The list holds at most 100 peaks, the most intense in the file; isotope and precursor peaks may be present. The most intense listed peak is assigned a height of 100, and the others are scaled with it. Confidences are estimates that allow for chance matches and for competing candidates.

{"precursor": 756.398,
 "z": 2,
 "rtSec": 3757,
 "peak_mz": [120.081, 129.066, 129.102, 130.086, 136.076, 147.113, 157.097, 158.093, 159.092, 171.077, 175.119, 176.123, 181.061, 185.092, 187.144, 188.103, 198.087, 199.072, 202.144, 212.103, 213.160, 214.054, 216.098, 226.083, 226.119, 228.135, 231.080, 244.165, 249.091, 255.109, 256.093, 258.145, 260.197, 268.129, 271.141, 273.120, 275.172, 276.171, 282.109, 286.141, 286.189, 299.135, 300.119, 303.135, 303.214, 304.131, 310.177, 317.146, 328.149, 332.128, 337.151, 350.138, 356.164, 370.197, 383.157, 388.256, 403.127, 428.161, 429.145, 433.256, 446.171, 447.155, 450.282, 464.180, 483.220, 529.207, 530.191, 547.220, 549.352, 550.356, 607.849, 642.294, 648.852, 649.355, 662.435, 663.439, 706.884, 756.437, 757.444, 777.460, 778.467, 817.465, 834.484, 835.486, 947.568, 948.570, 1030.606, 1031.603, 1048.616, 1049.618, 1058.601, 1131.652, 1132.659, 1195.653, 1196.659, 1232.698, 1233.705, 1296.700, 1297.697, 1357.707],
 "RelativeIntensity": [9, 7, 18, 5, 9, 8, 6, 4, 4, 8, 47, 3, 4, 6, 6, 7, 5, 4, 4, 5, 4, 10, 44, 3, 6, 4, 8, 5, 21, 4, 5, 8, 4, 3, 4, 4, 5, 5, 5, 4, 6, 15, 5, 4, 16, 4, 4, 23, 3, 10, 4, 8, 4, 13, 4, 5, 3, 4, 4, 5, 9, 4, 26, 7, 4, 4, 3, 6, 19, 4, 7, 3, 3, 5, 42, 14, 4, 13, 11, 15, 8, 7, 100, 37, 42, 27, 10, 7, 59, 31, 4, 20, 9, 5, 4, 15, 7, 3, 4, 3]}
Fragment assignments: 120.081 imm(F); 158.093 y1-NH3; 175.119 y1; 176.123 y1 iso1; 188.103 a2; 198.087 b2-H2O; 199.072 b2-NH3; 213.160 internal IV; 216.098 b2; 231.080 internal TM[Oxidation]-H2O; 249.091 internal TM[Oxidation]; 276.171 internal FK; 286.141 internal LGD; 286.189 y2-NH3; 299.135 b3-H2O; 300.119 b3-NH3; 303.214 y2; 317.146 b3; 332.128 internal TM[Oxidation]T-H2O; 350.138 internal TM[Oxidation]T; 433.256 y3-NH3; 446.171 b4-H2O; 447.155 b4-NH3; 450.282 y3; 464.180 b4; 547.220 b5-H2O; 549.352 y4; 550.356 y4 iso1; 648.852 y11^2+; 649.355 y11^2+ iso1; 662.435 y5; 663.439 y5 iso1; 777.460 y6; 778.467 y6 iso1; 817.465 y7-NH3; 834.484 y7; 835.486 y7 iso1; 947.568 y8; 948.570 y8 iso1; 1030.606 y9-H2O; 1031.603 y9-H2O iso1; 1048.616 y9; 1049.618 y9 iso1; 1131.652 y10-CH4SO; 1132.659 y10-CH4SO iso1; 1195.653 y10; 1196.659 y10 iso1; 1232.698 y11-CH4SO; 1233.705 y11-CH4SO iso1; 1296.700 y11; 1297.697 y11 iso1
Possible peptides:
#1 TNTM[Oxidation]TLGDIVFKR | 0.99
Chemical formula: C65H110N18O21S; Monoisotopic mass: 1510.7814 Da; Intensity explained: 75%; Organism: Homo sapiens; Precursor neutral mass: 1510.781 Da

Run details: Taxonomy: Homo sapiens. Conditions of this sample: clinical group: histologically normal; time: fetal; material: liver; extract: basic reversed-phase peptide fractionation; method: basic reversed-phase fractionation, LTQ Orbitrap Elite; fraction: 18. Ions fragmented via HCD.